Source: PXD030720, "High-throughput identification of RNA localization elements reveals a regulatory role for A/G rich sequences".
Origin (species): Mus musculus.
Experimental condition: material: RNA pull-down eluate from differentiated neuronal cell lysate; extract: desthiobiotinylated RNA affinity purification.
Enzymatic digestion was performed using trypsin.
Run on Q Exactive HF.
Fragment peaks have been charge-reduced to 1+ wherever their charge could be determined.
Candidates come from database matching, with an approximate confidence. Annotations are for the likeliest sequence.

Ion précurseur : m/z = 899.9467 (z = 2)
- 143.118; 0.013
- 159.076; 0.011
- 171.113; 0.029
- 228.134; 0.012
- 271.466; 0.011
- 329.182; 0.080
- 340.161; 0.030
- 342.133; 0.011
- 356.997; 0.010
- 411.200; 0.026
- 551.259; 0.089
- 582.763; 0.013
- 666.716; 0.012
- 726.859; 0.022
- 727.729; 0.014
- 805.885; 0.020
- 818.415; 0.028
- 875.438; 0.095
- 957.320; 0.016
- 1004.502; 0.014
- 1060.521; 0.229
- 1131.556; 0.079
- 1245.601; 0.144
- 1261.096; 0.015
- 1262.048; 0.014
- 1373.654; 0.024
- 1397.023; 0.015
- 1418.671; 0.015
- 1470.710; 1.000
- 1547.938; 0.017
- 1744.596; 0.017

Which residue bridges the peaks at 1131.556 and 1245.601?
The spacing of 114.045 matches asparagine (N), whose residue mass is 114.043.

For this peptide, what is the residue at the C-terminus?
Arginine (R).

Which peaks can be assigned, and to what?
551.259  y_5+
818.415  y_8+ +PGI
875.438  y_9+ +G
1060.521  y_12+ +GGA
1131.556  y_13+ +A
1245.601  y_14+ +N
1373.654  y_16+ +GA
1470.710  y_17+ +P
171.113  b_2+ +AV
228.134  b_3+ +G
329.182  b_4+ +T
726.859  y_17-H2O++
805.885  y_19-H2O++
143.118  a_2+
159.076  int(GT)
340.161  int(PGAN)
411.200  int(PGANA)

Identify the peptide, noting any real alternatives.
AVGTPGANAGGAGPGISAMSR (0.99)